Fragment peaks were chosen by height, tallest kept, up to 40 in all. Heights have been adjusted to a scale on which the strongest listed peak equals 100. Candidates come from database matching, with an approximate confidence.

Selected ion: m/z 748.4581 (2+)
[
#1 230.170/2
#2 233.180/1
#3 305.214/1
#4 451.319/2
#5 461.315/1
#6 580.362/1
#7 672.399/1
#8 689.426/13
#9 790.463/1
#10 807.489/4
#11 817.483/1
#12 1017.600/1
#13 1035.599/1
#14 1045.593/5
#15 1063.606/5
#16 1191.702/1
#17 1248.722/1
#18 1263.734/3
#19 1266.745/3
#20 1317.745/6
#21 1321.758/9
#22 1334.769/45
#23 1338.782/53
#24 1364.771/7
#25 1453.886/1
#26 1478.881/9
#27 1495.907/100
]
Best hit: [TMTpro]-RLDQVEK[TMTpro]
Conf.: probable, 90%
PTMs: a TMTpro tag on the N-terminus and a TMTpro tag on K7
Precursor error: +0.1 ppm
Cleavages seen: 5 of 6
Observed mass: 1494.902 Da
Order not shown by the fragments: L2-D3
Ion assignments:
1495.907  precursor+
689.426  b3+
1045.593  b6+
807.489  y4+
451.319  y1+
672.399  b3-NH3+
461.315  b1+
305.214  whole tag
817.483  b4+
1017.600  a6+
1035.599  y6+
580.362  y2+
790.463  y4-NH3+

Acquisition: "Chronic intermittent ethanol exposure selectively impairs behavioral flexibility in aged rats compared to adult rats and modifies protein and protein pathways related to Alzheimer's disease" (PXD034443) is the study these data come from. The sample was prepared from Rattus norvegicus. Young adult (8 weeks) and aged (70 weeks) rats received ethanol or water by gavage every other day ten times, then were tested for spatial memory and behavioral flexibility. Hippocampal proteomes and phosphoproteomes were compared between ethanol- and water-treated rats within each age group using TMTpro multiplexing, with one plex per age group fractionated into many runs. Experimental condition: material: hippocampus; time: aged (70 weeks old at start); tmt mix: ethanol gavage and water gavage rats; fraction: 4. Digestion of the proteins employed trypsin. Acquired on Q Exactive HF.